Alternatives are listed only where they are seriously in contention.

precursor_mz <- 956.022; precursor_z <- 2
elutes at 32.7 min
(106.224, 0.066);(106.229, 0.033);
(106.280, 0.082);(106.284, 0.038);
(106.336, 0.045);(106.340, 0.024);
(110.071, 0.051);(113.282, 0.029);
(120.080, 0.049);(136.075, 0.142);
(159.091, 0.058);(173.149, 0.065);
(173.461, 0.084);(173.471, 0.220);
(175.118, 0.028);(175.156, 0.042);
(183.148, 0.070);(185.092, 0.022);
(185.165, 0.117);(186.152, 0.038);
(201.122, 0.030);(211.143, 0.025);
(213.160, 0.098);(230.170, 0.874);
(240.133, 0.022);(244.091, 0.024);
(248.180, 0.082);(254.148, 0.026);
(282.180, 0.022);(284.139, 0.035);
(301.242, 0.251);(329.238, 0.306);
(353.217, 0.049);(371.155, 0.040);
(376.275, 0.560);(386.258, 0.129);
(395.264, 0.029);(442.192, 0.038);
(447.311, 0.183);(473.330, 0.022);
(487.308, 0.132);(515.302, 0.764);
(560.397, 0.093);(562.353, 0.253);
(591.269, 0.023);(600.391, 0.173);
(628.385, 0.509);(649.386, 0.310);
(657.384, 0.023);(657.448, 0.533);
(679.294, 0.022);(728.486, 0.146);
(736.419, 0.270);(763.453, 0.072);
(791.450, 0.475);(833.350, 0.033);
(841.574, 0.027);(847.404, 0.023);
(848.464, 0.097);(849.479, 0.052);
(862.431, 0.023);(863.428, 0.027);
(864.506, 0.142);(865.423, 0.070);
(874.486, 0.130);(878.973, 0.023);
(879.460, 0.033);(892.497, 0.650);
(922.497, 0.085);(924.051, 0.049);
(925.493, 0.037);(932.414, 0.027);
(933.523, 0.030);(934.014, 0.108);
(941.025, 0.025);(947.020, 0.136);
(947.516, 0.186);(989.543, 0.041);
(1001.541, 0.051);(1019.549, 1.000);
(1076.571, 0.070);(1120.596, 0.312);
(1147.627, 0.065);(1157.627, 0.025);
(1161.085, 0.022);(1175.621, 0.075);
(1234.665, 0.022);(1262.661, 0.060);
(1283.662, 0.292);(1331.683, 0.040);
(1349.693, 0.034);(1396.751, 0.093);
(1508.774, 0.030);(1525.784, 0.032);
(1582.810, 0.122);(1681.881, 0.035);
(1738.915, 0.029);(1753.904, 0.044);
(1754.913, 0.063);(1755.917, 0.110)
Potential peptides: {"[+229.1629]-VGEIYTPWSSWK[+229.1629]": "99%"}
Mods: a TMT 6/10/11-plex tag on the N-terminus and a TMT 6/10/11-plex tag on K12; Calculated mass: 1910.0344 Da; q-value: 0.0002; Protein match: Ca3427-like PBP 2 domain-containing protein (CTHT_0050400, G0SD13); Protein positions: 188-199; Organism: Chaetomium thermophilum; Measured neutral mass: 1910.029 Da
Fragment ions: 136.08 imm. Y, 159.09 imm. W, 230.17 tag ion, 284.14 internal-PW, 301.24 a1, 329.24 b1, 376.28 y1, 386.26 b2, 487.31 a3, 515.30 b3, 562.35 y2, 600.39 a4, 628.39 b4, 649.39 y3, 736.42 y4, 763.45 a5, 791.45 b5, 864.51 a6, 874.49 b6-H2O, 892.50 b6, 922.50 y5, 947.02 precursor-H2O(2+), 947.52 precursor-NH3(2+), 989.54 b7, 1001.54 y6-H2O, 1019.55 y6, 1120.60 y7, 1147.63 a8, 1157.63 b8-H2O, 1175.62 b8, 1234.67 a9, 1262.66 b9, 1283.66 y8, 1331.68 b10-H2O, 1349.69 b10, 1396.75 y9, 1525.78 y10, 1582.81 y11

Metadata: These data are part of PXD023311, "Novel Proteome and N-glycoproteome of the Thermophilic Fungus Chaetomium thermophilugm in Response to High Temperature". Species of origin: Thermochaetoides thermophila. Conditions of this sample: strain: CGMCC 3.17990; material: mycelium; medium: CCM medium; time: 3 days growth; temperature: 30, 50 and 55 °C mixed in one TMT set; fraction: 3. Peptides were generated by digestion with trypsin. Fragment spectra were generated by HCD and measured on Q Exactive Plus.